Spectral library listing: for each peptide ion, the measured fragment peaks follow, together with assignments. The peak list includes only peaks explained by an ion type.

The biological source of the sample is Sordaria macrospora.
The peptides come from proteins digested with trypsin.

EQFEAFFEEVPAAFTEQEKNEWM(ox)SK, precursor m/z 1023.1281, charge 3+
234.14 : 6 <y2>
240.10 : 29 <b2-18>
240.13 : 9 <PAA internal>
241.08 : 7 <b2-17>
258.11 : 27 <b2>
348.16 : 41 <FEA internal>
358.16 : 6 <EEV internal>
381.18 : 7 <y3>
387.16 : 27 <b3-18>
388.16 : 11 <b3-17>
405.18 : 11 <b3>
406.16 : 26 <FEE internal>
424.19 : 6 <FFE internal>
495.22 : 8 <FEAF internal>
505.23 : 11 <FEEV internal>
516.21 : 21 <b4-18>
553.23 : 12 <FFEE internal>
567.26 : 6 <y4>
587.24 : 19 <b5-18>
605.25 : 6 <b5>
734.31 : 7 <b6-18>
746.34 : 6 <y6-64>
752.32 : 6 <b6>
810.34 : 9 <y6>
938.43 : 9 <y7>
955.95 : 5 <y16^2>
1067.48 : 5 <y8>
1085.00 : 6 <y18^2>
1425.61 : 7 <y11>
1572.71 : 8 <y12>
1747.82 : 38 <y15-64>
1794.77 : 5 <y15-17>
1811.82 : 63 <y15>
1812.83 : 100 <y15 13C>
2039.92 : 8 <y17>
Chance of being right: 99%

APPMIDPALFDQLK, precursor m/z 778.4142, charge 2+
129.10 : 4 <y1-18>
141.10 : 65 <a2>
147.11 : 5 <y1>
169.10 : 42 <b2>
201.11 : 9 <PM-28 internal>
229.10 : 12 <PM internal>
260.20 : 4 <y2>
266.15 : 14 <b3>
282.18 : 3 <PAL internal>
326.15 : 4 <PPM internal>
342.19 : 2 <PMI internal>
369.20 : 2 <a4>
370.25 : 1 <y3-18>
371.23 : 4 <y3-17>
388.26 : 6 <y3>
391.16 : 2 <FDQ internal>
397.19 : 11 <b4>
429.25 : 1 <PALF internal>
439.24 : 7 <PPMI internal>
457.21 : 12 <PMID internal>
482.28 : 5 <a5>
503.28 : 7 <y4>
510.28 : 9 <b5>
544.28 : 7 <PALFD internal>
554.27 : 18 <PPMID internal>
625.30 : 8 <b6>
650.35 : 11 <y5>
672.33 : 4 <PALFDQ internal>
694.37 : 5 <y12^2>
742.90 : 37 <y13^2>
763.44 : 6 <y6>
834.47 : 3 <y7>
931.53 : 100 <y8>
1028.54 : 2 <y9-18>
1046.55 : 31 <y9>
1159.63 : 20 <y10>
1290.67 : 11 <y11>
1369.72 : 2 <y12-18>
1387.73 : 77 <y12>
Chance of being right: 99%

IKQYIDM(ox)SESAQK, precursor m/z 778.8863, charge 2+
129.10 : 100 <y1-18>
130.09 : 6 <y1-17>
147.11 : 8 <y1>
242.19 : 28 <b2>
257.16 : 4 <y2-18>
258.14 : 7 <y2-17>
264.13 : 2 <QY-28 internal>
275.17 : 4 <y2>
292.13 : 3 <QY internal>
346.21 : 3 <y3>
352.23 : 2 <b3-18>
370.24 : 27 <b3>
405.21 : 3 <QYI internal>
433.24 : 19 <y4>
533.31 : 12 <b4>
562.28 : 5 <y5>
646.39 : 4 <b5>
649.31 : 21 <y6>
690.34 : 4 <y12-64^2>
722.34 : 13 <y12^2>
732.35 : 9 <y7-64>
746.89 : 5 <precursor-64^2>
796.35 : 18 <y7>
847.37 : 20 <y8-64>
911.38 : 37 <y8>
960.46 : 17 <y9-64>
1024.46 : 27 <y9>
1123.53 : 25 <y10-64>
1169.50 : 4 <y10-18>
1187.52 : 40 <y10>
1297.57 : 7 <y11-18>
1315.58 : 26 <y11>
Chance of being right: 99%

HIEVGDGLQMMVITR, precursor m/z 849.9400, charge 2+
175.12 : 5 <y1>
215.14 : 2 <IT internal>
223.16 : 64 <a2>
243.13 : 4 <IE internal>
251.15 : 48 <b2>
276.17 : 2 <y2>
362.18 : 24 <b3-18>
380.19 : 12 <b3>
389.25 : 4 <y3>
451.27 : 4 <a4>
479.26 : 9 <b4>
488.32 : 2 <y4>
536.28 : 3 <b5>
619.36 : 3 <y5>
651.31 : 7 <b6>
750.41 : 5 <y6>
840.93 : 5 <precursor-18^2>
878.46 : 8 <y7>
949.47 : 3 <b9>
991.54 : 4 <y8>
1048.57 : 36 <y9>
1080.51 : 1 <b10>
1163.59 : 9 <y10>
1211.56 : 2 <b11>
1220.62 : 49 <y11>
1310.63 : 3 <b12>
1319.68 : 37 <y12>
1430.72 : 13 <y13-18>
1431.69 : 1 <y13-17>
1448.72 : 100 <y13>
1561.80 : 20 <y14>
Chance of being right: 99%

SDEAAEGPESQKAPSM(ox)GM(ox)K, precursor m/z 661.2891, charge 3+
147.11 : 8 <y1>
155.08 : 7 <GP internal>
173.09 : 6 <EA-28 internal>
175.07 : 34 <a2>
185.06 : 6 <b2-18>
201.09 : 22 <EA internal>
203.07 : 100 <b2>
217.08 : 7 <ES internal>
227.10 : 9 <PE internal>
245.08 : 17 <DE internal>
284.12 : 7 <EGP internal>
314.10 : 8 <b3-18>
316.11 : 16 <DEA internal>
332.11 : 59 <b3>
351.17 : 9 <y3>
385.13 : 15 <b4-18>
403.15 : 26 <b4>
474.18 : 7 <b5>
618.29 : 51 <y6-64>
682.29 : 57 <y6>
689.33 : 19 <y7-64>
722.84 : 13 <y14-64^2>
753.32 : 30 <y7>
754.83 : 7 <y14^2>
793.87 : 10 <y16-64^2>
817.42 : 12 <y8-64>
825.87 : 10 <y16^2>
881.42 : 24 <y8>
881.89 : 7 <y17-17^2>
1315.63 : 58 <y13-64>
1379.63 : 91 <y13>
1579.71 : 49 <y15>
Chance of being right: 99%